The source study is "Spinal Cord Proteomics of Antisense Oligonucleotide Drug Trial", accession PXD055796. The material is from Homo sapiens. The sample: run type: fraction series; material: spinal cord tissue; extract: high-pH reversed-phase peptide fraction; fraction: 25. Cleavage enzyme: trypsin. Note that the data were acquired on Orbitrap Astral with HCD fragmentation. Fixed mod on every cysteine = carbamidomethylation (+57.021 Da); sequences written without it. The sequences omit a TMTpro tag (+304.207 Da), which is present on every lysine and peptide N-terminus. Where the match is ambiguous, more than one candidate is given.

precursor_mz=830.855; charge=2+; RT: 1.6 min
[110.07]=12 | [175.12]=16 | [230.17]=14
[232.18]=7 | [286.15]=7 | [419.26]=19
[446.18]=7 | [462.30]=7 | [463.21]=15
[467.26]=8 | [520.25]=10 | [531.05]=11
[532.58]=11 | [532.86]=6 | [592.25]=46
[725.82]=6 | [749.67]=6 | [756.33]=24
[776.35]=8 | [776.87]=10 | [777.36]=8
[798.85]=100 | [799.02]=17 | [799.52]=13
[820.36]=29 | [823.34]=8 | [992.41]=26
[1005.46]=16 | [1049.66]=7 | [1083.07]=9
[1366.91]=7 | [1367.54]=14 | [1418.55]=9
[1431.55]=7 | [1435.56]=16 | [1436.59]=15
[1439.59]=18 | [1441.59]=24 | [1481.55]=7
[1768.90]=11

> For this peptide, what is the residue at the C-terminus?
R, arginine.

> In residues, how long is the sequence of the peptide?
Its length is 10 residues.

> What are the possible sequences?
NCM[+15.9949]DIDECQR, probability 0.99

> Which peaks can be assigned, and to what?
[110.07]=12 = none | [175.12]=16 = y1 | [230.17]=14 = none
[232.18]=7 = none | [286.15]=7 = y2-NH3 | [419.26]=19 = b1
[446.18]=7 = y3-NH3 | [462.30]=7 = none | [463.21]=15 = y3
[467.26]=8 = none | [520.25]=10 = none | [531.05]=11 = none
[532.58]=11 = none | [532.86]=6 = none | [592.25]=46 = y4
[725.82]=6 = none | [749.67]=6 = none | [756.33]=24 = none
[776.35]=8 = none | [776.87]=10 = none | [777.36]=8 = none
[798.85]=100 = parent-CH4SO++ | [799.02]=17 = none | [799.52]=13 = none
[820.36]=29 = y6 | [823.34]=8 = b4-H2O | [992.41]=26 = none
[1005.46]=16 = b6-CH4SO | [1049.66]=7 = none | [1083.07]=9 = none
[1366.91]=7 = none | [1367.54]=14 = none | [1418.55]=9 = none
[1431.55]=7 = none | [1435.56]=16 = none | [1436.59]=15 = none
[1439.59]=18 = none | [1441.59]=24 = none | [1481.55]=7 = none
[1768.90]=11 = none

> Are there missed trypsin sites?
It has none.

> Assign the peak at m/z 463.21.
The signal at m/z 463.21 corresponds to y3, namely the last 3 residues (CQR), charge 1+.